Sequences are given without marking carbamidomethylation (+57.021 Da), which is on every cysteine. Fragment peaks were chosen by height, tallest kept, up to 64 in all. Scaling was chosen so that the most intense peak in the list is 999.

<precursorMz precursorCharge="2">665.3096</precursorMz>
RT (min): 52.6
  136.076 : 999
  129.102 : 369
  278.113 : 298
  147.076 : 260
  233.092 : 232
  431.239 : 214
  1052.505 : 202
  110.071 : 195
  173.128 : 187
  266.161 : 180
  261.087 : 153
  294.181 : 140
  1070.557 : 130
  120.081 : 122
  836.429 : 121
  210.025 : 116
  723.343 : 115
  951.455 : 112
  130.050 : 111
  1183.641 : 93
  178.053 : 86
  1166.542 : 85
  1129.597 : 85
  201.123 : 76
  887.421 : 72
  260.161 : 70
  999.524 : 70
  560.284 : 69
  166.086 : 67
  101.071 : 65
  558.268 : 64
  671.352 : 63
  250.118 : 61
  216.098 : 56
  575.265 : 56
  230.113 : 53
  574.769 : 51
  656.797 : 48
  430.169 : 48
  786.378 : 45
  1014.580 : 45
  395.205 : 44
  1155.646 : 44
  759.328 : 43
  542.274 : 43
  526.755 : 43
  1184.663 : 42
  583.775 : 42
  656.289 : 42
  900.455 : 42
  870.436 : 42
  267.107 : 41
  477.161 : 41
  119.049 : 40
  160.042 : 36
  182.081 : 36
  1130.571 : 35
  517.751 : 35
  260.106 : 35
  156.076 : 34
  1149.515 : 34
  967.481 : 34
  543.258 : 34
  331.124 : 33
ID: YNTDLYEHKF (99%)
Modified residues: none | Theoretical neutral mass: 1328.6037 Da | Mass error: +0.7 ppm | Backbone bonds with an ion: 9 of 9 | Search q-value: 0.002 | Taxon: Homo sapiens | Precursor neutral mass: 1328.605 Da | Stretches of unproven order: none
Ions assigned: 110.071 -> Imm-H, 120.081 -> Imm-F, 136.076 -> Imm-Y, 166.086 -> y1+, 216.098 -> int. NT, 250.118 -> a2+, 260.106 -> b2-H2O+, 261.087 -> b2-NH3+, 266.161 -> int. HK, 267.107 -> int. EH, 278.113 -> b2+, 294.181 -> y2+, 331.124 -> int. NTD, 395.205 -> int. EHK, 430.169 -> int. YEH, 431.239 -> y3+, 477.161 -> b4-NH3+, 517.751 -> y8-H2O++, 526.755 -> y8++, 542.274 -> y4-H2O+, 543.258 -> y4-NH3+, 558.268 -> int. YEHK, 560.284 -> y4+, 574.769 -> y9-H2O++, 575.265 -> y9-NH3++, 583.775 -> y9++, 656.797 -> parent-NH3++, 723.343 -> y5+, 836.429 -> y6+, 951.455 -> y7+, 1052.505 -> y8+, 1149.515 -> y9-NH3+, 1166.542 -> y9+

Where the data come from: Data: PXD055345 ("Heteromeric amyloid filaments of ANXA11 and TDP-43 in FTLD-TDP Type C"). The sample material stems from Homo sapiens. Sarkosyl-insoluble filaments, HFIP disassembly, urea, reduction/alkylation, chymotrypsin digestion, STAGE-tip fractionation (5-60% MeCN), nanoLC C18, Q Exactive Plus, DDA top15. Experimental condition: material: prefrontal cortex, sarkosyl-insoluble filament extract; clinical group: FTLD-TDP type C; extract: sarkosyl-insoluble, chymotrypsin digest; fraction: 3. The proteins underwent chymotrypsin digestion. Which instrument and fragmentation? Q Exactive Plus and HCD.